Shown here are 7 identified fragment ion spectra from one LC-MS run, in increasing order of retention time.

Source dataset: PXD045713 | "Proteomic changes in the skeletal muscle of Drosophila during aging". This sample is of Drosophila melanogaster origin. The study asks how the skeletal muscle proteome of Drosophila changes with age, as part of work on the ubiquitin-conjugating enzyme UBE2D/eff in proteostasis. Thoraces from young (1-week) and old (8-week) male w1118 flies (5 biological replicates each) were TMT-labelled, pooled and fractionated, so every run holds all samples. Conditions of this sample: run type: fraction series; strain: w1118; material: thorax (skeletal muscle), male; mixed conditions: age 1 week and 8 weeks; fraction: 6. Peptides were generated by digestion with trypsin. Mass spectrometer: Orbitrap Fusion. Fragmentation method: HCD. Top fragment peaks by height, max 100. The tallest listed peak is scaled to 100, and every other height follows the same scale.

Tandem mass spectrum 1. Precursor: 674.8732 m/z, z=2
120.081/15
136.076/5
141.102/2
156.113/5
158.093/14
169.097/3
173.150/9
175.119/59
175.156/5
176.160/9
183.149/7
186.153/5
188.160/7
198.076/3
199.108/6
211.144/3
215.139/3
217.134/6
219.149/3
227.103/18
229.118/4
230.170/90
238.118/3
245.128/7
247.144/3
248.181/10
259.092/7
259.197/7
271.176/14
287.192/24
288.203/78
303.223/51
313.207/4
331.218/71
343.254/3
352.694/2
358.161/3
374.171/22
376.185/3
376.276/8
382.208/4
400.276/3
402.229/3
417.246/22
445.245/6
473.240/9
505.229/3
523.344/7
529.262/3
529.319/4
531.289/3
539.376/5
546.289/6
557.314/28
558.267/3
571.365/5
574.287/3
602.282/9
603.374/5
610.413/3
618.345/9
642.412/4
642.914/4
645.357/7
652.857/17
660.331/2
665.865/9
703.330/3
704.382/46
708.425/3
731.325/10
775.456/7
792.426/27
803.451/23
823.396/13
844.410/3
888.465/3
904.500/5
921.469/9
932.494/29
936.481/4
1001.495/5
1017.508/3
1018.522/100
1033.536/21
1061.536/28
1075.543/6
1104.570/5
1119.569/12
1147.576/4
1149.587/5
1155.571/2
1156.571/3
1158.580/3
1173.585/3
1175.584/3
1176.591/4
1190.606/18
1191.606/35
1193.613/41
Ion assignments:
- y(1), 175.119
- y(2), 288.203
- y(3), 417.246
- y(4), 546.289
- y(5), 645.357
- y(6), 792.426
- y(7), 921.469
- y(8), 1018.522
- b(1), 331.218
- b(3), 557.314
- b(4), 704.382
- b(5), 803.451
- b(6), 932.494
- b(7), 1061.536
- y(1)-NH3, 158.093
- y(2)-NH3, 271.176
- y(4)-NH3, 529.262
- y(8)-NH3, 1001.495
- a(1), 303.223
- a(2), 400.276
- a(3), 529.319
- a(5), 775.456
- a(6), 904.500
- a(7), 1033.536
- p-H2O^2, 665.865
- int PE-CO, 199.108
- int FV-CO, 219.149
- int PE, 227.103
- int VE, 229.118
- int FV, 247.144
- int EE, 259.092
- int VEE, 358.161
- int PEF, 374.171
- int EFV, 376.185
- int PEFV, 473.240
- int EFVE, 505.229
- int PEFVE, 602.282
- int PEFVEE, 731.325
- immonium F, 120.081
- tag ion, 230.170
Call: (tmt)-TPEFVEELR
ID confidence: 0.90
Formula: C58[13C]4H98N13[15N]O19; Theoretical neutral mass: 1347.7237 Da; Share of listed intensity explained: 69%; Bonds covered: 8 of 8; Protein's organism: Drosophila melanogaster; Order not fixed by the main ion series: none

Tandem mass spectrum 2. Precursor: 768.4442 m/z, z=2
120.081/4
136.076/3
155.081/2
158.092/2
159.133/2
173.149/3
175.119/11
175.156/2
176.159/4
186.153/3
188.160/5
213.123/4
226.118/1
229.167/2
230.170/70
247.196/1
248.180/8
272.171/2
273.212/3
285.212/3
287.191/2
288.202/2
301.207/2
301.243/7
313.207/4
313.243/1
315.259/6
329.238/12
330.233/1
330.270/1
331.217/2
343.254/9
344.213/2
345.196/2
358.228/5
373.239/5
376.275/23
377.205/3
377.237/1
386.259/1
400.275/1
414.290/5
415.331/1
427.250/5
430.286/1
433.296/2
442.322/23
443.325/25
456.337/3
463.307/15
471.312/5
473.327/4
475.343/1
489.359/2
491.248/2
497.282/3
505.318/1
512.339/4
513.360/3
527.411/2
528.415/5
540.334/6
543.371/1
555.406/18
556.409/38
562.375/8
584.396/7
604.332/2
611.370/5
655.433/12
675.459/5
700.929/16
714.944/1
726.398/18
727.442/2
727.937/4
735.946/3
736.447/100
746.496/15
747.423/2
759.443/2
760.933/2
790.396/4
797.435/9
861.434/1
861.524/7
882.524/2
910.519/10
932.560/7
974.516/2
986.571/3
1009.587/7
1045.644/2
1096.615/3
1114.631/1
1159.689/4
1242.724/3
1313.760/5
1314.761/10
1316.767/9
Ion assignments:
- y(1), 376.275
- y(2), 463.307
- y(3), 562.375
- y(4), 675.459
- y(5), 746.496
- y(6), 861.524
- y(7), 932.560
- y(8), 1045.644
- y(9), 1159.689
- b(1), 377.205
- b(2), 491.248
- b(3), 604.332
- b(5), 790.396
- b(6), 861.434
- b(7), 974.516
- b(2)-CH4SO, 427.250
- b(3)-CH4SO, 540.334
- b(4)-CH4SO, 611.370
- b(5)-CH4SO, 726.398
- b(6)-CH4SO, 797.435
- b(7)-CH4SO, 910.519
- b(8)-CH4SO, 1009.587
- b(9)-CH4SO, 1096.615
- p-CH4SO^2, 736.447
- p-H2O^2, 759.443
- tag ion, 230.170
Call: (tmt)-M(ox)NLADALVSK(tmt)
ID confidence: 0.90
Formula: C61[13C]8H120N14[15N]2O20S; Theoretical neutral mass: 1534.8795 Da; Share of listed intensity explained: 48%; Bonds covered: 9 of 9; Protein's organism: Drosophila melanogaster; Order not fixed by the main ion series: none

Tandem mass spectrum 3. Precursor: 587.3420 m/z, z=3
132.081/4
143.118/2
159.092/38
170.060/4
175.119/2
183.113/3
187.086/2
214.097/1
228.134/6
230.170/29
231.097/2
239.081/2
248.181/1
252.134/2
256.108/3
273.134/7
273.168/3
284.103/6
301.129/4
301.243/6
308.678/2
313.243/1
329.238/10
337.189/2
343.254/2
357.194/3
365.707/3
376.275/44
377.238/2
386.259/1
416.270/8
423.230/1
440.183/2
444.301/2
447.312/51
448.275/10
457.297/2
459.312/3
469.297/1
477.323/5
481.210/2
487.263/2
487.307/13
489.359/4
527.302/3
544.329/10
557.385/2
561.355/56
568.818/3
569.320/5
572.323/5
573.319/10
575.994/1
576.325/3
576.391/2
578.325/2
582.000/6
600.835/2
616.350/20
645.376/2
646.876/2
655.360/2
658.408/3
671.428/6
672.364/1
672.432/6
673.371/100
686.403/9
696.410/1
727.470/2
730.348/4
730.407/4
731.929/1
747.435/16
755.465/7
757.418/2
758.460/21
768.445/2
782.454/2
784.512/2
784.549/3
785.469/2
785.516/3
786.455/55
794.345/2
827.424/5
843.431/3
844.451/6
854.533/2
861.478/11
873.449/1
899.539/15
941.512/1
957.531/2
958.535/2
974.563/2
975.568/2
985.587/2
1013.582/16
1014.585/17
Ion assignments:
- y(1), 376.275
- y(2), 447.312
- y(3), 561.355
- y(4), 747.435
- y(5), 861.478
- y(6), 974.563
- y(7)^2, 544.329
- b(1), 329.238
- b(2), 416.270
- b(3), 487.307
- b(4), 616.350
- b(5), 673.371
- b(6), 786.455
- b(7), 899.539
- b(8), 1013.582
- y(4)-NH3, 730.407
- y(4)-NH3^2, 365.707
- y(5)-NH3, 844.451
- y(6)-NH3, 957.531
- b(3)-H2O, 469.297
- b(5)-H2O, 655.360
- b(6)-H2O, 768.445
- a(1), 301.243
- a(3), 459.312
- a(5), 645.376
- a(6), 758.460
- a(8), 985.587
- int LN, 228.134
- int NW-CO, 273.134
- int NW, 301.129
- immonium W, 159.092
- tag ion, 230.170
- y(6)-NH3 isotope, 958.535
- b(8) isotope, 1014.585
Call: (tmt)-VSAEGILNWNAK(tmt)
ID confidence: 0.99
Formula: C74[13C]8H132N18[15N]2O22; Theoretical neutral mass: 1759.0034 Da; Share of listed intensity explained: 75%; Bonds covered: 11 of 11; Protein's organism: Drosophila melanogaster; Order not fixed by the main ion series: none

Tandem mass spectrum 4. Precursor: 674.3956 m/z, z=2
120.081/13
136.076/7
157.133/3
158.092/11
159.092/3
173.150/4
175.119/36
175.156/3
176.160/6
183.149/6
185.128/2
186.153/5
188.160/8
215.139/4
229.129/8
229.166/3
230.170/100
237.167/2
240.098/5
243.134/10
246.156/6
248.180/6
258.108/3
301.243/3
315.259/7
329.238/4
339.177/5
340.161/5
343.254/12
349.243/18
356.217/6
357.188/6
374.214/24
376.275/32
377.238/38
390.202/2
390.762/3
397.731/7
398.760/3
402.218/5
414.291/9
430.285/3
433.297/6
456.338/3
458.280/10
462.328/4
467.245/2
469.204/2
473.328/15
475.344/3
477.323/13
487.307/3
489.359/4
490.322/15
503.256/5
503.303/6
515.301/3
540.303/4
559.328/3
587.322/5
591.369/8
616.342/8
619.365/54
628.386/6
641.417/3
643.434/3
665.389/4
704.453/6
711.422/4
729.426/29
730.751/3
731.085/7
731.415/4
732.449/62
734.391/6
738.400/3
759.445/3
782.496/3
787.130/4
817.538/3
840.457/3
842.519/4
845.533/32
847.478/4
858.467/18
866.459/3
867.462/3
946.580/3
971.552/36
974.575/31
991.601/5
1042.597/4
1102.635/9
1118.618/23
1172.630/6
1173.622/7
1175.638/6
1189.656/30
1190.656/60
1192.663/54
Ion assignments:
- y(1), 175.119
- y(2), 246.156
- y(3), 374.214
- y(4), 503.256
- y(5), 616.342
- y(6), 729.426
- y(7), 858.467
- y(8), 971.552
- b(1), 377.238
- b(2), 490.322
- b(3), 619.365
- b(4), 732.449
- b(5), 845.533
- b(6), 974.575
- b(7), 1102.635
- y(1)-NH3, 158.092
- y(2)-NH3, 229.129
- y(3)-NH3, 357.188
- y(7)-H2O, 840.457
- a(1), 349.243
- a(2), 462.328
- a(3), 591.369
- a(4), 704.453
- a(5), 817.538
- a(6), 946.580
- p-H2O^2, 665.389
- int LE-CO, 215.139
- int EQ-H2O, 240.098
- int LE, 243.134
- int EQ, 258.108
- int LEL, 356.217
- immonium F, 120.081
- tag ion, 230.170
Call: (tmt)-FLELLEQAR
ID confidence: 0.99
Formula: C59[13C]4H103N14[15N]O17; Theoretical neutral mass: 1346.7761 Da; Share of listed intensity explained: 55%; Bonds covered: 8 of 8; Protein's organism: Drosophila melanogaster; Order not fixed by the main ion series: none

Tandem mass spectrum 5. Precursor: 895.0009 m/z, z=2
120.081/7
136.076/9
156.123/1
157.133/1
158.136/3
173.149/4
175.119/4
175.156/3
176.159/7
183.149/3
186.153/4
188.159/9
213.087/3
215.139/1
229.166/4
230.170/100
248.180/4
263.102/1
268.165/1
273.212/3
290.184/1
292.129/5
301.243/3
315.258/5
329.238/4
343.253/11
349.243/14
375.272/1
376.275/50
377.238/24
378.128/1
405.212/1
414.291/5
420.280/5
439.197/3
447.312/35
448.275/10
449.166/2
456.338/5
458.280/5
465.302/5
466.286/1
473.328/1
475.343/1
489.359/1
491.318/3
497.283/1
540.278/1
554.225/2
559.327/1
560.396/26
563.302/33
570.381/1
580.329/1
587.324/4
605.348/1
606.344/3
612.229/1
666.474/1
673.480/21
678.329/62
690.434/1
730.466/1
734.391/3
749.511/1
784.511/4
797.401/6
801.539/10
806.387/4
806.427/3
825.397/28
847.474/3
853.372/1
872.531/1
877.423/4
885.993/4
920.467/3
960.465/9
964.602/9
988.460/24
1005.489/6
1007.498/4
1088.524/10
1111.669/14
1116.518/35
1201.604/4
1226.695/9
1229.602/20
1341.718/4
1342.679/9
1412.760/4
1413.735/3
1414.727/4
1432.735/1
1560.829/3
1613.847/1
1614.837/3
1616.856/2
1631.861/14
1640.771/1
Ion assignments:
- y(1), 376.275
- y(2), 447.312
- y(3), 560.396
- y(4), 673.480
- y(5), 801.539
- y(6), 964.602
- y(7), 1111.669
- y(8), 1226.695
- y(9), 1341.718
- y(10), 1412.760
- b(1), 377.238
- b(2), 448.275
- b(3), 563.302
- b(4), 678.329
- b(5), 825.397
- b(6), 988.460
- b(7), 1116.518
- b(8), 1229.602
- b(9), 1342.679
- b(10), 1413.735
- y(5)-NH3, 784.511
- a(1), 349.243
- a(2), 420.280
- a(5), 797.401
- a(6), 960.465
- a(7), 1088.524
- a(8), 1201.604
- p-H2O^2, 885.993
- int DF, 263.102
- int YQ, 292.129
- int DDF, 378.128
- int YQL, 405.212
- int FYQ, 439.197
- int ADDF, 449.166
- int DFYQ, 554.225
- immonium F, 120.081
- immonium Y, 136.076
- tag ion, 230.170
- b(10) isotope, 1414.727
Call: (tmt)-FADDFYQLLAK(tmt)
ID confidence: 0.99
Formula: C80[13C]8H131N15[15N]2O22; Theoretical neutral mass: 1787.9864 Da; Share of listed intensity explained: 77%; Bonds covered: 10 of 10; Order not fixed by the main ion series: none

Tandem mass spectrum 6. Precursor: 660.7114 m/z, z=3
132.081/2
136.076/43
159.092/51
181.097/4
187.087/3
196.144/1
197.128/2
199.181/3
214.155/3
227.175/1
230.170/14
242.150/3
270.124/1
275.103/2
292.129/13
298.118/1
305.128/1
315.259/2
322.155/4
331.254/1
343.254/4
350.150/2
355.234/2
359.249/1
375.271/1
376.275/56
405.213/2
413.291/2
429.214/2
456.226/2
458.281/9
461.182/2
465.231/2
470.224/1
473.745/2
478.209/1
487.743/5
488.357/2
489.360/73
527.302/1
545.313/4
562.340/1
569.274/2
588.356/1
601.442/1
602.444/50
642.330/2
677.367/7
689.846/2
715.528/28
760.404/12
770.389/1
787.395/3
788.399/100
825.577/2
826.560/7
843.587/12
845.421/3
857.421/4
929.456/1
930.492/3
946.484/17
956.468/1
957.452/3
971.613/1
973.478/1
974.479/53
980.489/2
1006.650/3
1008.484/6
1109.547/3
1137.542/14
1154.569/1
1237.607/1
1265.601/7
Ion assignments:
- y(1), 376.275
- y(2), 489.360
- y(3), 602.444
- y(4), 715.528
- y(5), 843.587
- y(6), 1006.650
- b(1), 343.254
- b(2), 458.281
- b(3), 545.313
- b(5), 788.399
- b(6), 974.479
- b(7), 1137.542
- b(8), 1265.601
- y(1)-NH3, 359.249
- y(5)-NH3, 826.560
- y(7)-NH3^2, 588.356
- b(3)-H2O, 527.302
- b(4)-H2O, 642.330
- b(5)-H2O, 770.389
- b(6)-H2O, 956.468
- b(6)-NH3, 957.452
- a(1), 315.259
- a(5), 760.404
- a(6), 946.484
- a(7), 1109.547
- a(8), 1237.607
- int LL-CO, 199.181
- int QL-CO, 214.155
- int LL, 227.175
- int QL, 242.150
- int YQ, 292.129
- int WY-CO, 322.155
- int WY, 350.150
- int QLL, 355.234
- int YQL, 405.213
- int QWY, 478.209
- immonium Y, 136.076
- immonium W, 159.092
- tag ion, 230.170
Call: (tmt)-IDSDQWYQLLLK(tmt)
ID confidence: 0.99
Formula: C87[13C]8H148N18[15N]2O25; Theoretical neutral mass: 1979.1134 Da; Share of listed intensity explained: 88%; Bonds covered: 10 of 11; Order not fixed by the main ion series: D4-Q5

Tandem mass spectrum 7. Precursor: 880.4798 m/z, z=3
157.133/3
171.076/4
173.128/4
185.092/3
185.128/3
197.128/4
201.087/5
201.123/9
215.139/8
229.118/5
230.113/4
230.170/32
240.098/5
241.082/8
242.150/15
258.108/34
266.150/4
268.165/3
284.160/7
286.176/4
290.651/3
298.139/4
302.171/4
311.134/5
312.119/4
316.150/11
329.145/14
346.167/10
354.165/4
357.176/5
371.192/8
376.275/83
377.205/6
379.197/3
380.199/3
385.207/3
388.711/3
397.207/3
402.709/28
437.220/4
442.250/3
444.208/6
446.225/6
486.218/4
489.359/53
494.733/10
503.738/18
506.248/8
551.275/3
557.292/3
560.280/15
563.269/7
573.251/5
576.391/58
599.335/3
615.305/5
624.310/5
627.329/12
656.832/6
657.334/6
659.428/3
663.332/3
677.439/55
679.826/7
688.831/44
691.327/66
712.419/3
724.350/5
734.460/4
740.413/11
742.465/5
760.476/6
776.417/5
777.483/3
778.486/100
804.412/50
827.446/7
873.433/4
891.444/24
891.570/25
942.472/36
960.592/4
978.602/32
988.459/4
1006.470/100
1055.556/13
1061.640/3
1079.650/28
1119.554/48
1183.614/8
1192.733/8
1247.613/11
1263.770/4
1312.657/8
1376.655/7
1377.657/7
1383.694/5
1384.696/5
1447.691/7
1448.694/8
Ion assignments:
- y(1), 376.275
- y(2), 489.359
- y(3), 576.391
- y(4), 677.439
- y(5), 778.486
- y(6), 891.570
- y(7), 978.602
- y(8), 1079.650
- y(9), 1192.733
- y(10), 1263.770
- b(1), 377.205
- b(2), 506.248
- b(3), 563.269
- b(4), 691.327
- b(5), 804.412
- b(6), 891.444
- b(7), 1006.470
- b(8), 1119.554
- b(9), 1247.613
- b(10), 1376.655
- b(11), 1447.691
- y(4)-H2O, 659.428
- y(5)-H2O, 760.476
- y(7)-H2O, 960.592
- y(8)-H2O, 1061.640
- b(2)-CH4SO, 442.250
- b(4)-CH4SO, 627.329
- b(5)-CH4SO, 740.413
- b(6)-CH4SO, 827.446
- b(6)-H2O, 873.433
- b(7)-CH4SO, 942.472
- b(7)-H2O, 988.459
- b(8)-CH4SO, 1055.556
- b(9)-CH4SO, 1183.614
- b(10)-CH4SO, 1312.657
- b(11)-CH4SO, 1383.694
- a(4), 663.332
- a(5), 776.417
- int AL-CO, 157.133
- int LS-CO, 173.128
- int AL, 185.128
- int LT-H2O, 197.128
- int EA, 201.087
- int LS, 201.123
- int LT, 215.139
- int DL, 229.118
- int QE-CO, 230.113
- int QE-H2O, 240.098
- int QL, 242.150
- int QE, 258.108
- int ALT-H2O, 268.165
- int LTS-H2O, 284.160
- int ALT, 286.176
- int LSD-H2O, 298.139
- int LTS, 302.171
- int QEA-H2O, 311.134
- int LSD, 316.150
- int QEA, 329.145
- int DLQ, 357.176
- int LQE, 371.192
- int QLSD, 444.208
- int DLQE, 486.218
- tag ion, 230.170
- b(10) isotope, 1377.657
- b(11)-CH4SO isotope, 1384.696
- b(11) isotope, 1448.694
Call: (tmt)-M(ox)EGQLSDLQEALTSITTSLK(tmt)
ID confidence: 0.99
Formula: C107[13C]8H197N25[15N]2O40S; Theoretical neutral mass: 2638.4141 Da; Share of listed intensity explained: 82%; Bonds covered: 19 of 19; Protein's organism: Drosophila melanogaster; Order not fixed by the main ion series: none